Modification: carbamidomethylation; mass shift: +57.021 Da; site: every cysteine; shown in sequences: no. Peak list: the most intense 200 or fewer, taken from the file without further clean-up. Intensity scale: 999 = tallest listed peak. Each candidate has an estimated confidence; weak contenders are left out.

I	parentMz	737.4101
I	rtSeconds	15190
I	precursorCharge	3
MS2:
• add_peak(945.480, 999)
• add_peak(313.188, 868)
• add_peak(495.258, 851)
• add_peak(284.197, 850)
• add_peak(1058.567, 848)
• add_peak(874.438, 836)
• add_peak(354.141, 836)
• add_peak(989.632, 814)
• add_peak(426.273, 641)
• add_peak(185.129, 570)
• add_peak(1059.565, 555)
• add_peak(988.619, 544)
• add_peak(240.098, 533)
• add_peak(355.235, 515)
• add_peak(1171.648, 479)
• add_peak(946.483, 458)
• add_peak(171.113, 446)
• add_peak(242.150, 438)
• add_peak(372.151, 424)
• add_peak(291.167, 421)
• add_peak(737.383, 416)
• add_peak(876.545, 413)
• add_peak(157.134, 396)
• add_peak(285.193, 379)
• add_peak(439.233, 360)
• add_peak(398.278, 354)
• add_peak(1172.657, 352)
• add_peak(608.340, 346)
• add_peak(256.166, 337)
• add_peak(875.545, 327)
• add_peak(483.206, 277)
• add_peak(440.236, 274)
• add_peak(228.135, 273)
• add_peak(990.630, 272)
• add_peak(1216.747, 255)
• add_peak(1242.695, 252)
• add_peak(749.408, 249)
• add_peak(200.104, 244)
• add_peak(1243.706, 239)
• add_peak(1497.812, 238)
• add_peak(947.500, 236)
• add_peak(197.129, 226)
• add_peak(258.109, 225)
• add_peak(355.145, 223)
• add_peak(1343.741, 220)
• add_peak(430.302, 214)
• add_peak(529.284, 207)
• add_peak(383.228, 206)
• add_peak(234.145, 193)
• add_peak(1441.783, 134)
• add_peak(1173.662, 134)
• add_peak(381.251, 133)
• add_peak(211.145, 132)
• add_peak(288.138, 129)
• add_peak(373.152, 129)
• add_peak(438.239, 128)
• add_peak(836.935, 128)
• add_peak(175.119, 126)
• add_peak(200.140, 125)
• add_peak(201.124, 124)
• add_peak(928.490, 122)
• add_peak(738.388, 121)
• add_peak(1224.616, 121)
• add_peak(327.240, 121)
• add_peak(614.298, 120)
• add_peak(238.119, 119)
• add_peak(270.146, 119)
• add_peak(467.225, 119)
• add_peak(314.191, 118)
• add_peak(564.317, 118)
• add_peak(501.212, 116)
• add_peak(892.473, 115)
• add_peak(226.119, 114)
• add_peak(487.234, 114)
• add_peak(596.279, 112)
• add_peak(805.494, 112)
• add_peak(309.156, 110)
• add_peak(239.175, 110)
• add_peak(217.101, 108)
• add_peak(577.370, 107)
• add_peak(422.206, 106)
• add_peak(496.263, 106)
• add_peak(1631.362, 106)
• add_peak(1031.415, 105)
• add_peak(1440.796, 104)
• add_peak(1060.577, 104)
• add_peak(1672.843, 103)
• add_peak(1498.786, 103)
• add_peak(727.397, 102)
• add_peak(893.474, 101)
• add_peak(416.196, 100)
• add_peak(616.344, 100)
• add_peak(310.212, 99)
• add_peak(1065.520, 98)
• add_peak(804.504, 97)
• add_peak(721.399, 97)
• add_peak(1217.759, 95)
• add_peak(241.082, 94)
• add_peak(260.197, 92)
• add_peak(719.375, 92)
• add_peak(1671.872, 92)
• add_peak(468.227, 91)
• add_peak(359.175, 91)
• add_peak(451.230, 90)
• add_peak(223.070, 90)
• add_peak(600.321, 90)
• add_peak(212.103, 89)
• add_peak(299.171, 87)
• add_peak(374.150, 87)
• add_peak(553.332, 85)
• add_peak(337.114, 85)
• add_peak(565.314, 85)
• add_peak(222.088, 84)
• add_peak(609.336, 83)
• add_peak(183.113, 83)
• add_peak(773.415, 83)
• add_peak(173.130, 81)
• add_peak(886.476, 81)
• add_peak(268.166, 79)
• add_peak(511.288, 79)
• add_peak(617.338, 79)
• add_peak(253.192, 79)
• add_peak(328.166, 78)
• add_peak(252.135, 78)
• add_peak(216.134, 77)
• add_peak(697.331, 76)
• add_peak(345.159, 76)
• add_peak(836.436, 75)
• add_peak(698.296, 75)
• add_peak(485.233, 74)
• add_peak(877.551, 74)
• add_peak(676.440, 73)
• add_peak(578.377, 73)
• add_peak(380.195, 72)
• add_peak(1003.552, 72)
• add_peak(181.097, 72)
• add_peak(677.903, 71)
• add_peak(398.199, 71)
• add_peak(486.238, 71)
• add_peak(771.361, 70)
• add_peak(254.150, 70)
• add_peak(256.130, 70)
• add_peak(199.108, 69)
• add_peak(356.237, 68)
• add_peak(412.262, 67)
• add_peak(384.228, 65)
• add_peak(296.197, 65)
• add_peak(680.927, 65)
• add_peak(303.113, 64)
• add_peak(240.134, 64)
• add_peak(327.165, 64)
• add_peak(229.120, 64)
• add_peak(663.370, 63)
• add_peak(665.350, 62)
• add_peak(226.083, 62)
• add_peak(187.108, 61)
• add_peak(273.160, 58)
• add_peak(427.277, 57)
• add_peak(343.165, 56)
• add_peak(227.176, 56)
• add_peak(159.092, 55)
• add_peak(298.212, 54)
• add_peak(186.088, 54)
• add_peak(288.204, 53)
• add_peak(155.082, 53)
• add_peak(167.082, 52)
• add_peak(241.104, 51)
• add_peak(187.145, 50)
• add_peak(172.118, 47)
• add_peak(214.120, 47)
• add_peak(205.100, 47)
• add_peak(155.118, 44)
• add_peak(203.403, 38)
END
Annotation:
- 216.134: y2-H2O
- 226.119: int. AGP
- 227.176: b2
- 234.145: y2
- 238.119: int. GPT-H2O
- 252.135: int. PTA-H2O
- 256.130: int. GPT
- 256.166: int. IAA
- 270.146: int. PTA
- 273.160: y3-H2O
- 291.167: y3
- 298.212: b3
- 327.165: int. AGPT
- 345.159: int. AIC
- 380.195: int. HEI
- 383.228: int. PTAL
- 384.228: int. PTAL 13C
- 416.196: int. AAIC
- 438.239: y4
- 451.230: int. LAHE
- 495.258: y5
- 496.263: y5 13C
- 608.340: y6
- 663.370: y13-H2O²⁺
- 719.375: y7-H2O
- 749.408: y15²⁺
- 874.438: y8
- 945.480: y9
- 946.483: y9 13C
- 1058.567: y10
- 1059.565: y10 13C
- 1060.577: y10 13C2
- 1171.648: y11
- 1172.657: y11 13C
- 1173.662: y11 13C2
- 1242.695: y12
- 1243.706: y12 13C
- 1343.741: y13
- 1440.796: y14
- 1497.812: y15
Potential peptides:
  LIAAICAGPTALLAHEIGFGSK 95%
Elemental formula: C100H164N26O28S | Mass error: +7.0 ppm | Bonds covered: 15 of 21 | Protein's organism: Homo sapiens

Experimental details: The sample comes from Homo sapiens. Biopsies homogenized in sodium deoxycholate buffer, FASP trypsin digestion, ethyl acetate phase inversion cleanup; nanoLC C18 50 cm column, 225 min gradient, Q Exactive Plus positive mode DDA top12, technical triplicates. Sample details: material: colon mucosa biopsy (sigmoid); clinical group: healthy control; method: nanoLC C18, Q Exactive Plus, positive DDA, label-free. Fragmentation type: HCD.